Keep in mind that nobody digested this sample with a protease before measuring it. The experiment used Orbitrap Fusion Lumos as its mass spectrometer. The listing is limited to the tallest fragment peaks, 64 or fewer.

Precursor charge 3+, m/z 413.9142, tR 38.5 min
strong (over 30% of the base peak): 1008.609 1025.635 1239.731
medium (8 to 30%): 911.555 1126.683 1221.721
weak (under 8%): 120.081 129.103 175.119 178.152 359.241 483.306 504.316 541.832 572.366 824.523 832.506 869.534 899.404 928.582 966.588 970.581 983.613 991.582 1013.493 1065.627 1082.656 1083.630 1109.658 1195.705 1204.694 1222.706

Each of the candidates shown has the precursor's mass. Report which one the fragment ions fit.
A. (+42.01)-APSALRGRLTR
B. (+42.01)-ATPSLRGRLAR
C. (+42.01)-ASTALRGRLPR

(B)
Matched ions (b and y): 3 for A, 7 for B and 3 for C.

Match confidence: 99%
Fragment annotation: {"175.12": "y1", "359.24": "y3", "504.32": "y9-18(2+)", "572.37": "y5", "824.52": "y7-17", "911.56": "y8-17", "928.58": "y8", "1008.61": "y9-17", "1025.64": "y9", "1065.63": "b10", "1109.66": "y10-17", "1126.68": "y10", "1239.73": "precursor"}